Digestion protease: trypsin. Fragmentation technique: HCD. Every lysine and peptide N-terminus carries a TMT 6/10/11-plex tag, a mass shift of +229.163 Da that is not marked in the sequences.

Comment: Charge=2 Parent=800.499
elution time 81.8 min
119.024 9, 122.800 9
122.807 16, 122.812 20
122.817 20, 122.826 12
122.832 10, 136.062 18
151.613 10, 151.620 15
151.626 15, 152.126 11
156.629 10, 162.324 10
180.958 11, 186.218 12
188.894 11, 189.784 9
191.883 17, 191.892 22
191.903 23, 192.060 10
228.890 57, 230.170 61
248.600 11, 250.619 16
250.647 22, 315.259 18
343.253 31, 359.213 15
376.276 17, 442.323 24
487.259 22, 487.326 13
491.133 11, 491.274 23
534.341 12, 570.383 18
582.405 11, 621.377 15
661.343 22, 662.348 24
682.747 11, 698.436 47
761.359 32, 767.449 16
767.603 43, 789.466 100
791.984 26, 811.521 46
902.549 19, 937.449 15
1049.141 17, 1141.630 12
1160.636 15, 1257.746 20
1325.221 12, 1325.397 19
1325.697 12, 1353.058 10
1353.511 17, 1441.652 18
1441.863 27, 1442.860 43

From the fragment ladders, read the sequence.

Precursor neutral mass is 1598.983 Da (m/z 800.499, charge state 2+).

y series, C-terminal residue first, counted from water plus a proton (19.018):
y1 376.276: +357.258 = K(+229.16)
y3 534.341: +158.065 = a gap (could be A + S, or G + T, in either order)
y4 621.377: +87.036 = S
y6 789.466: +168.089 = a gap (could be A + P, in either order)
y7 902.549: +113.083 = L/I
y? 1257.746: +355.197 = an unassigned stretch
Beyond the last y ion, up to the whole peptide (MH+): 342.24 = L/I with the terminal +229.16

The b ions, taken from the N-terminus, build up from a proton (1.007):
b1 343.253: +342.246 = L/I with the terminal +229.16
b2 442.323: +99.070 = V
b3 570.383: +128.060 = Q
b4 698.436: +128.053 = Q
b5 811.521: +113.085 = L/I

Partial sequence: LVQQL(168.089 Da)S(158.065 Da)K. Leu and Ile weigh the same, so both are written L.

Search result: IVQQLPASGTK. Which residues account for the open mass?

Gap 168.089 -> PA (168.090)
Gap 158.065 -> GT (158.069)
Whole peptide: calculated 1598.976 Da, measured 1598.983.

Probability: 99%
Peaks accounted for: cleaved tag at 230.170 | a_1 at 315.259 | b_1 at 343.253 | y_1 at 376.276 | b_2 at 442.323 | y_3 at 534.341 | b_3 at 570.383 | y_4 at 621.377 | b_4 at 698.436 | y_6 at 789.466 | parent-NH3^2+ at 791.984 | b_5 at 811.521 | y_7 at 902.549 | y_9-NH3 at 1141.630 | y_10 at 1257.746